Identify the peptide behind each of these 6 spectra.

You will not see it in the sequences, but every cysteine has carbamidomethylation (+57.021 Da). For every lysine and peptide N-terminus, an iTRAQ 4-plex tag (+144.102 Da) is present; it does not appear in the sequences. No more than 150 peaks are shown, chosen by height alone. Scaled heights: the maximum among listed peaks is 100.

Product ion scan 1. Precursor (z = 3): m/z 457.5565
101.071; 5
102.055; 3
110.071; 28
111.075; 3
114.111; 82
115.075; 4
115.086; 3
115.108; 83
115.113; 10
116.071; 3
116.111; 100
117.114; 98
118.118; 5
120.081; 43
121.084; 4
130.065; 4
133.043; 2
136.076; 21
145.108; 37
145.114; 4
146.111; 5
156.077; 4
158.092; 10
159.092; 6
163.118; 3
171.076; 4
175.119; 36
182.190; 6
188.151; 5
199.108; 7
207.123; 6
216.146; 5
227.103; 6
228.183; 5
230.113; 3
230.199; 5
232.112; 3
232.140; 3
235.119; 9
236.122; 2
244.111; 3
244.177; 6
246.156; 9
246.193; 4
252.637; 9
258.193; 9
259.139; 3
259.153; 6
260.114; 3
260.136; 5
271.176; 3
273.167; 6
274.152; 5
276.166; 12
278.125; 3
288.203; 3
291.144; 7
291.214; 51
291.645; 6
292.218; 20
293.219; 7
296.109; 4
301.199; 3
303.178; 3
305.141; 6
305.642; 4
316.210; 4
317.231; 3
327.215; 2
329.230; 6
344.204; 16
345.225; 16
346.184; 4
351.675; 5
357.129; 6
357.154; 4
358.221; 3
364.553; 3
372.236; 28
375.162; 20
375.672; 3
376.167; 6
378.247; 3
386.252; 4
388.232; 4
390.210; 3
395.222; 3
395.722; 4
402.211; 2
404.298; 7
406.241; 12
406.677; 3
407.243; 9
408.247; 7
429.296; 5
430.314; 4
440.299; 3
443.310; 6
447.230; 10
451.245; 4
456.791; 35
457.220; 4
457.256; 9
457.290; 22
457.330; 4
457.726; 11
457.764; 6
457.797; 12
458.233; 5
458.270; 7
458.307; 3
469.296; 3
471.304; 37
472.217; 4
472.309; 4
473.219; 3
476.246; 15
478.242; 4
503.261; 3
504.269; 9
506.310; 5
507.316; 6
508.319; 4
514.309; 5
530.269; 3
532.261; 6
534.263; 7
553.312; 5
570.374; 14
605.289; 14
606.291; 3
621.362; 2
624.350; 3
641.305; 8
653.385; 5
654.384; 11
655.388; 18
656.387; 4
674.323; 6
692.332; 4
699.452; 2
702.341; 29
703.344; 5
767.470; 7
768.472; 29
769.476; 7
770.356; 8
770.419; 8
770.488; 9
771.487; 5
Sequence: NSWFGTSGSQR (secure, 99%)
Peak labels:
ion	m/z
y1	175.12
y2	303.18
y3	390.21
y4	447.23
y5	534.26
y7	692.33
b1	259.15
b2	346.18
b3	532.26
y1-NH3	158.09
y7-H2O	674.32
a3	504.27
imm Q	101.07
imm F	120.08
imm W	159.09
whole tag	145.11
reporter ion	114.11
reporter ion	115.11
reporter ion	115.11
reporter ion	116.11
reporter ion	117.11
reporter ion isotope	118.12
imm F isotope	121.08
whole tag isotope	146.11

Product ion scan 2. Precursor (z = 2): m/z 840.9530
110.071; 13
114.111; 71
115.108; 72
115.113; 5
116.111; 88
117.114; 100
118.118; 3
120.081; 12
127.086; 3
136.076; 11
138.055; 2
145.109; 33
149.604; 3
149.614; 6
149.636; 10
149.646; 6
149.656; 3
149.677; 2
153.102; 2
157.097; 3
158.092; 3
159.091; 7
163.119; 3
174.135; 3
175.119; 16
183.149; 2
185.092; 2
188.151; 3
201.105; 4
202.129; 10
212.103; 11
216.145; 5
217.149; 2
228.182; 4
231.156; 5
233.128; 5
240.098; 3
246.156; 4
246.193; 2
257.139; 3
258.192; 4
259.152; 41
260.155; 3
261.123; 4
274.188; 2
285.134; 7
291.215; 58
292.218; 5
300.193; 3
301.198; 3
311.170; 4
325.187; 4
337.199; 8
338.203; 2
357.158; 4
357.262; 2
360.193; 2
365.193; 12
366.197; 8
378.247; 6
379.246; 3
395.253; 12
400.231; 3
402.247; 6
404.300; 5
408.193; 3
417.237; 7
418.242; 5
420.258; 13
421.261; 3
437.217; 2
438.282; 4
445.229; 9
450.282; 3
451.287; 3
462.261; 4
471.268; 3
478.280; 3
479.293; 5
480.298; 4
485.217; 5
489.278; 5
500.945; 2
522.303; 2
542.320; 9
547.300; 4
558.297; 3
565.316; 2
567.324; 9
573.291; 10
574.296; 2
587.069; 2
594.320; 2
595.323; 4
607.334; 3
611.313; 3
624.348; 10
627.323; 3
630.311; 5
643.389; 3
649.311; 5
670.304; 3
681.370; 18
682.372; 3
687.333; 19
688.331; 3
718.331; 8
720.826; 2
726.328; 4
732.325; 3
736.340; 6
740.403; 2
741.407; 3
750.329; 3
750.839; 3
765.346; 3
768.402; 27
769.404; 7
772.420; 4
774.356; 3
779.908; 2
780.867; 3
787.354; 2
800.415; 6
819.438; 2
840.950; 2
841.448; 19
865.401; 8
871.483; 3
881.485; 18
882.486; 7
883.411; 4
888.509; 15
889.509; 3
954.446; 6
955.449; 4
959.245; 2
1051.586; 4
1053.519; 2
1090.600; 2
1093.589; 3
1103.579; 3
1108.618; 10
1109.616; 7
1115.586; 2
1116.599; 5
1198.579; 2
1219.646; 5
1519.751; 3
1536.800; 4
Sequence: NWQGGILSGGFEK (secure, 99%)
Peak labels:
ion	m/z
y1	291.22
y2	420.26
y3	567.32
y4	624.35
y5	681.37
y6	768.40
y7	881.49
y9	1051.59
y10	1108.62
b1	259.15
b2	445.23
b3	573.29
b4	630.31
b5	687.33
b6	800.42
y1-NH3	274.19
y2-H2O	402.25
y8-NH3++	489.28
y10-H2O	1090.60
y11-NH3	1219.65
b5-NH3	670.30
a1	231.16
a2	417.24
a6	772.42
precursor++	840.95
imm F	120.08
imm W	159.09
whole tag	145.11
reporter ion	114.11
reporter ion	115.11
reporter ion	115.11
reporter ion	116.11
reporter ion	117.11
reporter ion isotope	118.12
b1 isotope	260.16
y1 isotope	292.22
y2 isotope	421.26
b3 isotope	574.30
y5 isotope	682.37
b5 isotope	688.33
y6 isotope	769.40
y7 isotope	882.49
y10 isotope	1109.62

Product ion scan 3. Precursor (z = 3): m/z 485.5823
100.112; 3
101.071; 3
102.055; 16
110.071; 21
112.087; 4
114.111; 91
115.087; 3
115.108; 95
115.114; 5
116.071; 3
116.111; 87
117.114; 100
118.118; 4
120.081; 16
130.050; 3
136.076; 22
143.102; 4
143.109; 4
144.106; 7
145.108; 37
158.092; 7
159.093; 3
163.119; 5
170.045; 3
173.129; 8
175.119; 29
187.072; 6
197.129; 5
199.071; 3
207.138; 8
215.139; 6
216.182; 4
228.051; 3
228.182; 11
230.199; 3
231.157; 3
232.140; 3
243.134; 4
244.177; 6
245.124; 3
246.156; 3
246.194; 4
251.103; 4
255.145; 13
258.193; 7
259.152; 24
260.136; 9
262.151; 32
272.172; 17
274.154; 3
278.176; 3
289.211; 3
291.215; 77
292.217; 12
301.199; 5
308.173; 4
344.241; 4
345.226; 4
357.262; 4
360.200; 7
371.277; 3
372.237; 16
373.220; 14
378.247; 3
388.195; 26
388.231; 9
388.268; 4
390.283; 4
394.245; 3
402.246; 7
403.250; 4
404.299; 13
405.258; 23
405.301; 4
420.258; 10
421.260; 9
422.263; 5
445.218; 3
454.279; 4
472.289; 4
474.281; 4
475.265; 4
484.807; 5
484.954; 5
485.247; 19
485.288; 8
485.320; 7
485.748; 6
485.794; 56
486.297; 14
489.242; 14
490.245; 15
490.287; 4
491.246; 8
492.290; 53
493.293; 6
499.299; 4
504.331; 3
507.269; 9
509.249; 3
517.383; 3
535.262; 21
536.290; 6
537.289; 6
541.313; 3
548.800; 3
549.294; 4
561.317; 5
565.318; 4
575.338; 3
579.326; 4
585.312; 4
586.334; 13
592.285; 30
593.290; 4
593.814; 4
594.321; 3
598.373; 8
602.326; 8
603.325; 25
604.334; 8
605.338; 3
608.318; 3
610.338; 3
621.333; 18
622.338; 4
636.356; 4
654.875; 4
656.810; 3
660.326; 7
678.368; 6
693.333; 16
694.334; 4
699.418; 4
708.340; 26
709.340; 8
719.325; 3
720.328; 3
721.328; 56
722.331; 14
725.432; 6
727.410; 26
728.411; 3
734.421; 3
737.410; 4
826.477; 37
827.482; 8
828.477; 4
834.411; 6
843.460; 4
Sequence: NEFGELESNK (secure, 99%)
Peak labels:
ion	m/z
y1	291.22
y2	405.26
y3	492.29
y4	621.33
y5	734.42
b1	259.15
b2	388.20
b3	535.26
b4	592.29
b5	721.33
b6	834.41
y2-NH3	388.23
y3-H2O	474.28
y3-NH3	475.27
y4-H2O	603.33
a1	231.16
a2	360.20
a3	507.27
a5	693.33
imm E	102.06
imm F	120.08
whole tag	145.11
reporter ion	114.11
reporter ion	115.11
reporter ion	115.11
reporter ion	116.11
reporter ion	117.11
reporter ion isotope	118.12
y1 isotope	292.22
y3 isotope	493.29
b4 isotope	593.29
y4-H2O isotope	604.33
y4-H2O 2nd isotope	605.34
y4 isotope	622.34
a5 isotope	694.33
b5 isotope	722.33

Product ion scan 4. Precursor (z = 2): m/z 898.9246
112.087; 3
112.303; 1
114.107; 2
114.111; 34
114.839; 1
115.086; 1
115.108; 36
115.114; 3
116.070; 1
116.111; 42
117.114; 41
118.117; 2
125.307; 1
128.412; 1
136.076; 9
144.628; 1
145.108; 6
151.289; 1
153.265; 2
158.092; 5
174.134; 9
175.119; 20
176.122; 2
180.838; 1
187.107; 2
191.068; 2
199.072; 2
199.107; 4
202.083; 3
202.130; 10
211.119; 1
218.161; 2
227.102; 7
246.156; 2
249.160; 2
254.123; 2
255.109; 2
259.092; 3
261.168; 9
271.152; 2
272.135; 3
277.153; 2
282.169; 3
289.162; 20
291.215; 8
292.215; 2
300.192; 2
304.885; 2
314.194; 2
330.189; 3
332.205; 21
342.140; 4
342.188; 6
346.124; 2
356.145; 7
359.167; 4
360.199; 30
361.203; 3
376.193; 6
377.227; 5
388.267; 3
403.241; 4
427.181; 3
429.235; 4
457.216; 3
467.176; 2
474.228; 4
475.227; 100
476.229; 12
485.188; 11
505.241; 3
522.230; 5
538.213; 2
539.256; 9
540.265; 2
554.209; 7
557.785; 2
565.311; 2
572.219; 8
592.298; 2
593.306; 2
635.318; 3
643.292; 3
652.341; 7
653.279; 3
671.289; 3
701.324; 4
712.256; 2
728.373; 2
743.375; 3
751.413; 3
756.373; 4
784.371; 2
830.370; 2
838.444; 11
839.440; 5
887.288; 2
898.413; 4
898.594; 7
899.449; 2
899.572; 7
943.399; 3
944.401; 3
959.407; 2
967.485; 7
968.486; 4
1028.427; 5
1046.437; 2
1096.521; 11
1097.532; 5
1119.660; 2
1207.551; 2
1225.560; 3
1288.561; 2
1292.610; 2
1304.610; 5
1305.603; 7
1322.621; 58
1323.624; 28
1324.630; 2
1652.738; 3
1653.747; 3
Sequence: GSADPEEESVLYSNR (secure, 99%)
Peak labels:
ion	m/z
y1	175.12
y3	376.19
y4	539.26
y5	652.34
y6	751.41
y7	838.44
y8	967.49
y9	1096.52
y10	1225.56
y11	1322.62
b1	202.13
b2	289.16
b3	360.20
b4	475.23
b6	701.32
b7	830.37
b8	959.41
b9	1046.44
y1-NH3	158.09
y2-NH3	272.14
y3-NH3	359.17
y4-NH3	522.23
y5-NH3	635.32
y10-H2O	1207.55
y11-H2O	1304.61
y11-NH3	1305.60
b2-H2O	271.15
b3-H2O	342.19
b4-H2O	457.22
b9-H2O	1028.43
a1	174.13
a2	261.17
a3	332.21
internal SV	187.11
internal PE-CO	199.11
internal SN	202.08
internal PE	227.10
internal LY-CO	249.16
internal EE	259.09
internal LY	277.15
internal SVL	300.19
internal EES	346.12
internal PEE	356.15
internal ESVL	429.24
internal PEEE	485.19
internal PEEES	572.22
internal PEEESV	671.29
imm R-NH3	112.09
imm Y	136.08
whole tag	145.11
reporter ion	114.11
reporter ion	114.11
reporter ion	115.11
reporter ion	115.11
reporter ion	116.11
reporter ion	117.11
reporter ion isotope	118.12
y1 isotope	176.12
b3 isotope	361.20
b4 isotope	476.23
y7 isotope	839.44
y8 isotope	968.49
y9 isotope	1097.53
y11 isotope	1323.62
y11 2nd isotope	1324.63

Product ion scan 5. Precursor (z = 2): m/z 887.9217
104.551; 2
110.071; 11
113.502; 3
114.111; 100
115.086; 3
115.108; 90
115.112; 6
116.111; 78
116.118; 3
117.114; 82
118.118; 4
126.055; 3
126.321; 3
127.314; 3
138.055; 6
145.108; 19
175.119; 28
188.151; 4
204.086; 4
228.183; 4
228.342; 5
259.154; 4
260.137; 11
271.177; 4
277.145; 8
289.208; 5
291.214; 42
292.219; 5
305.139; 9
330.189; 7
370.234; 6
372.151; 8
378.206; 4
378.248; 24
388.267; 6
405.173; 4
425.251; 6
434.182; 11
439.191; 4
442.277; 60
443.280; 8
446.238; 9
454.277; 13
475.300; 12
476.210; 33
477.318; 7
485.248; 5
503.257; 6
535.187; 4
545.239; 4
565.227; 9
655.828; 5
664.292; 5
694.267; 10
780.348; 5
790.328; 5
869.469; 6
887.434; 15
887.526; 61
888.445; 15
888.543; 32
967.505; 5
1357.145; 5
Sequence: DTDSTGSGSGASMVSK (probable, 90%)
Peak labels:
ion	m/z
y1	291.21
y2	378.25
y3	477.32
y9	967.51
b1	260.14
b3	476.21
b5	664.29
b4-H2O	545.24
b7-H2O	790.33
whole tag	145.11
reporter ion	114.11
reporter ion	115.11
reporter ion	115.11
reporter ion	116.11
reporter ion	116.12
reporter ion	117.11
reporter ion isotope	118.12
y1 isotope	292.22

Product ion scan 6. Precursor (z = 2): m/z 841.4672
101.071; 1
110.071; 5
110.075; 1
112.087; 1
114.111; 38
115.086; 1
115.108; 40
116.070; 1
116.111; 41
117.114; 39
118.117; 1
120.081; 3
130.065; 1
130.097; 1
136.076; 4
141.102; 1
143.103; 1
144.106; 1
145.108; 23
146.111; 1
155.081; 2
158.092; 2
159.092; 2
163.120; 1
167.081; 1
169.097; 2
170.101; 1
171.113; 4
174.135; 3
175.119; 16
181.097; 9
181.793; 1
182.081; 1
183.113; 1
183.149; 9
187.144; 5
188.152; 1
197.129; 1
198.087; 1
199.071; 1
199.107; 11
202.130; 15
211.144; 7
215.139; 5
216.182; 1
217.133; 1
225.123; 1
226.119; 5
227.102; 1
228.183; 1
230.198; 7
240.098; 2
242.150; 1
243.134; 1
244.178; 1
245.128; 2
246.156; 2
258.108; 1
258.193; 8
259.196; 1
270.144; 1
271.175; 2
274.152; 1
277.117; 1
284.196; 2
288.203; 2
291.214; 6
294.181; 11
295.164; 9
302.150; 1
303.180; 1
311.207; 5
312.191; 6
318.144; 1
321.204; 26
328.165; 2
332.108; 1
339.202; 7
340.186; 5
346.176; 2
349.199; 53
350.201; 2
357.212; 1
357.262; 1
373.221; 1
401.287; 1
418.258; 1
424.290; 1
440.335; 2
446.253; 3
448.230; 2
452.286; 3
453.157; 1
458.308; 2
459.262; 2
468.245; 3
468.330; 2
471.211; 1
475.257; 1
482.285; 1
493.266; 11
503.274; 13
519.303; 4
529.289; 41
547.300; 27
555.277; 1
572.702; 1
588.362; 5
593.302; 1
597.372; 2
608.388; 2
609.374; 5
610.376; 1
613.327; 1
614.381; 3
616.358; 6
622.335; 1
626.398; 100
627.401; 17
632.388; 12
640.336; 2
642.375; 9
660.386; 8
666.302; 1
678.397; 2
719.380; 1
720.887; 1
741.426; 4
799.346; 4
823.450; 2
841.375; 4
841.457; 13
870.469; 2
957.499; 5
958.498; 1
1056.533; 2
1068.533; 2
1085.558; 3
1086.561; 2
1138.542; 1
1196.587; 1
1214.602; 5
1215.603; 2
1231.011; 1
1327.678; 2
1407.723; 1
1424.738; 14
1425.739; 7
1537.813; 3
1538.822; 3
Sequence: LPLEQSEDPAGLIR (secure, 99%)
Peak labels:
ion	m/z
y1	175.12
y2	288.20
y3	401.29
y4	458.31
y6	626.40
y7	741.43
y8	870.47
y9	957.50
y10	1085.56
y11	1214.60
y12	1327.68
y13	1424.74
b1	258.19
b3	468.33
b4	597.37
b8	1056.53
y1-NH3	158.09
y2-NH3	271.18
y6-NH3	609.37
y10-NH3	1068.53
y11-H2O	1196.59
y13-NH3	1407.72
a1	230.20
a3	440.34
internal PAG	226.12
internal AGL	242.15
internal GLI	284.20
internal SED	332.11
internal PAGL	339.20
internal PLE	340.19
internal PAGLI	452.29
internal PLEQ	468.25
internal PLEQS	555.28
imm Q	101.07
imm R-NH3	112.09
whole tag	145.11
reporter ion	114.11
reporter ion	115.11
reporter ion	116.11
reporter ion	117.11
reporter ion isotope	118.12
whole tag isotope	146.11
b1 isotope	259.20
y6-NH3 isotope	610.38
y6 isotope	627.40
y9 isotope	958.50
y10 isotope	1086.56
y11 isotope	1215.60
y13 isotope	1425.74

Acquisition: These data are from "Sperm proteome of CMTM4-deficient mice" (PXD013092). The biological source of the sample is Mus musculus. Experimental condition: material: sperm; itraq mix: Cmtm4 knockout and wild type. Enzyme: trypsin. Spectra were acquired on Q Exactive.